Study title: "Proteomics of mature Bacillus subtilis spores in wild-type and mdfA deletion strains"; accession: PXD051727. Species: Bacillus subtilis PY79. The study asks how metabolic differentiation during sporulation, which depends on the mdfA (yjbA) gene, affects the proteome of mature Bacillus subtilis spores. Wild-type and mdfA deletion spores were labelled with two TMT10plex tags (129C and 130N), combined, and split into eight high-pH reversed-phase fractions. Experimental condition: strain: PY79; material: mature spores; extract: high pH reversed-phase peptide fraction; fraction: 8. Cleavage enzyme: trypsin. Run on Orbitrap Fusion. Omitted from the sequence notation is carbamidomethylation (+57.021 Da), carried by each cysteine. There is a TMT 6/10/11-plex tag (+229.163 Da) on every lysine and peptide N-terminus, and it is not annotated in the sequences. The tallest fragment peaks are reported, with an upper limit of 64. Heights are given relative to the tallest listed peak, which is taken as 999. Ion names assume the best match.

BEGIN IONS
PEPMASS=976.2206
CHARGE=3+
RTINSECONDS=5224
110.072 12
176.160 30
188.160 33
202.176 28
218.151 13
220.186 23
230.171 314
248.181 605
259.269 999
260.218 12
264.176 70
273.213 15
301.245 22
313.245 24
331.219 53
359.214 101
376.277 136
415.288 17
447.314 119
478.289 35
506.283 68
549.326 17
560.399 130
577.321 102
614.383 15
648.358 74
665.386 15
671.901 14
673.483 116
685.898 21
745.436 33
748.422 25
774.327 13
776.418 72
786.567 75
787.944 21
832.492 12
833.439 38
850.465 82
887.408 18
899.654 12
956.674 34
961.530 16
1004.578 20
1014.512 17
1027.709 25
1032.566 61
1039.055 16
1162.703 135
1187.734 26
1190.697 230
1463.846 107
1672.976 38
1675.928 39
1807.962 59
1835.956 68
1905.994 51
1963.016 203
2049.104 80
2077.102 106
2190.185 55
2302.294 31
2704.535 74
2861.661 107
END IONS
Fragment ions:
| m/z | ion |
|---|---|
| 376.277 | y1+ +K |
| 447.314 | y2+ +A |
| 560.399 | y3+ +L |
| 673.483 | y4+ +I |
| 786.567 | y5+ +I |
| 899.654 | y6+ +L |
| 956.674 | y7+ +G |
| 1027.709 | y8+ +A |
| 1187.734 | y9+ +C |
| 359.214 | b1+ +E |
| 506.283 | b2+ +F |
| 577.321 | b3+ +A |
| 648.358 | b4+ +A |
| 776.418 | b5+ +Q |
| 833.439 | b6+ +G |
| 1190.697 | b7+ +K |
| 1014.512 | b15++ |
| 1672.976 | y14-CH4SO+ |
| 1675.928 | b12-CH4SO+ |
| 1835.956 | b13-CH4SO+ |
| 2077.102 | b16-CH4SO+ |
| 2190.185 | b17-CH4SO+ |
| 331.219 | a1+ |
| 478.289 | a2+ |
| 549.326 | a3+ |
| 748.422 | a5+ |
| 1162.703 | a7+ |
| 614.383 | internal AQGK |
| 230.171 | intact tag |
Sequence: EFAAQGKPM(+15.99)FGTCAGLIILAK 0.99
Mods: oxidation on M9
Formula: C125[13C]12H223N28[15N]3O34S2
Backbone bonds with an ion: 16 of 20
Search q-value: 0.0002
Species: Bacillus subtilis
Residues whose order the peaks leave open: P8-T12